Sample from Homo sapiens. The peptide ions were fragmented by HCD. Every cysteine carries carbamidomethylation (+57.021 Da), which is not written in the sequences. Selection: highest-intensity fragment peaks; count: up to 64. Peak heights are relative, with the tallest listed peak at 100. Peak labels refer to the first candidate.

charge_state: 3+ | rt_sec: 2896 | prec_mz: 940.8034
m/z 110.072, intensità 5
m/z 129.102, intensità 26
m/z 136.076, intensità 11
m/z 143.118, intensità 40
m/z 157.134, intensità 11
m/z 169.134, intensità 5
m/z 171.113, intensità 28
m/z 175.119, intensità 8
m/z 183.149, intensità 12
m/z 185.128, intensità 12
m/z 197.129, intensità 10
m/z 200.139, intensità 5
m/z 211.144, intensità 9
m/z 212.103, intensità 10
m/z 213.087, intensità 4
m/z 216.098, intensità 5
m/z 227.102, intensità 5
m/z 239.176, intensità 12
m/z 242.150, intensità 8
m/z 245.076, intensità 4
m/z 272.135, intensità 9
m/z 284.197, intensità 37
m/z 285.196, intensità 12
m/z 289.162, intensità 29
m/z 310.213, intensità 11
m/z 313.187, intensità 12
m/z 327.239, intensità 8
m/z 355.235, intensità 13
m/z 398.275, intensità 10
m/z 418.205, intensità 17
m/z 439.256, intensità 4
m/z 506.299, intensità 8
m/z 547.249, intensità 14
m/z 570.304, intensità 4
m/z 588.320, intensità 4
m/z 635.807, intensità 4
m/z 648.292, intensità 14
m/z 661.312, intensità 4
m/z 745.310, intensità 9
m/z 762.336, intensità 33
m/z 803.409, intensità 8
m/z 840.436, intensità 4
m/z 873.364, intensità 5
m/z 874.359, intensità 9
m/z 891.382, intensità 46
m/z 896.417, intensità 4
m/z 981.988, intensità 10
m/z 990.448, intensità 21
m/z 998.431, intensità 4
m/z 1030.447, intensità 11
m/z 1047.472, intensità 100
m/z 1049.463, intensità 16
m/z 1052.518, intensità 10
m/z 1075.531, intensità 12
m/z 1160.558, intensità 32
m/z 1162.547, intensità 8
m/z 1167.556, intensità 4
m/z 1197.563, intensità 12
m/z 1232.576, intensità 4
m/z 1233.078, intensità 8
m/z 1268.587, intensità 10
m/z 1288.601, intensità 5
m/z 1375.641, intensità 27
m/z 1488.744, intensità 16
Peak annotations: 1047.472 = y9; 891.382 = y7; 143.118 = int IG-28; 762.336 = y6; 1160.558 = y10; 289.162 = y2; 171.113 = int IG; 1375.641 = y12; 990.448 = y8; 418.205 = y3; 1488.744 = y13; 648.292 = y5; 547.249 = y4; 185.128 = b2; 1030.447 = b11-18; 157.134 = a2; 272.135 = y2-17; 745.310 = y6-17; 874.359 = y7-17; 175.119 = y1; 242.150 = int QI; 873.364 = y7-18; 1288.601 = y11; 216.098 = int SQ; 200.139 = int AK; 245.076 = int DE; 635.807 = y11-18^2
Plausible peptides:
- LAADESVGSM(ox)AKRLSQIGVENTEENR (99%)
Molecular formula: C114H194N36O45S; Mass error: +5.8 ppm; Matched intensity: 60%; Bonds covered: 14 of 25; From protein: Fructose-bisphosphate aldolase C (ALDOC, P09972); Species: Homo sapiens; Order not shown by the fragments: L1-A2, A3-R13